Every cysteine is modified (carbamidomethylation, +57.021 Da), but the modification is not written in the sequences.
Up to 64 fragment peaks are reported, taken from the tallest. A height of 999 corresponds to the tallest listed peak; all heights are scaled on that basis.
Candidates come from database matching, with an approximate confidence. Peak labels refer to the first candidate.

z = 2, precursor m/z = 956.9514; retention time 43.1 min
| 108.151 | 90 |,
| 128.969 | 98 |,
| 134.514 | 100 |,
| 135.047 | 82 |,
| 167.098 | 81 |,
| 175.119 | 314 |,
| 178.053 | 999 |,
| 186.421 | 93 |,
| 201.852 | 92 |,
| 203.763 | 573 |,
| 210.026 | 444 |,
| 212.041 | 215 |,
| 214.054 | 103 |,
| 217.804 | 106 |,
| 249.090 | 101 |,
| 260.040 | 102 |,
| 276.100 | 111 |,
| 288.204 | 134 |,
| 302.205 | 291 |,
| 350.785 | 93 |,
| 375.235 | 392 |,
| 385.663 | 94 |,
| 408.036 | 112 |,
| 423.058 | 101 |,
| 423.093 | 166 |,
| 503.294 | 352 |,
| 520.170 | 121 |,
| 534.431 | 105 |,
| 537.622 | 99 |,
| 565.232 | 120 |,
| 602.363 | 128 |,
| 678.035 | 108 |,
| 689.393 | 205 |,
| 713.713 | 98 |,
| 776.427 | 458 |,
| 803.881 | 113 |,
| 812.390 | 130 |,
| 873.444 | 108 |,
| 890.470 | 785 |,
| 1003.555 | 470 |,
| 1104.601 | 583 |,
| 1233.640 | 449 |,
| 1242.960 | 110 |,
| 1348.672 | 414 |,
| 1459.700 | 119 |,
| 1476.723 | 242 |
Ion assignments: y1 = 175.12 | internal-TM(+15.99) = 249.09 | internal-M(+15.99)Q = 276.10 | y2 = 288.20 | y3 = 375.24 | y4 = 503.29 | internal-M(+15.99)QDE = 520.17 | b5 = 565.23 | y5 = 602.36 | y6 = 689.39 | y7 = 776.43 | y14-NH3++ = 803.88 | y14++ = 812.39 | y8-NH3 = 873.44 | y8 = 890.47 | y9 = 1003.56 | y10 = 1104.60 | y11 = 1233.64 | y12 = 1348.67 | y13-NH3 = 1459.70 | y13 = 1476.72
Best candidate: TSTM(+15.99)QDETLNSSVQSIR
Certainty: confident
Calculated monoisotopic mass: 1911.8844 Da
Share of listed intensity explained: 56%
Taxon: Homo sapiens
Measured neutral mass: 1911.888 Da
Residues the ladder does not order: T1-T3

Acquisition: Sample species: Homo sapiens. The enzyme used for digestion was trypsin. The technique used to fragment the peptides was HCD.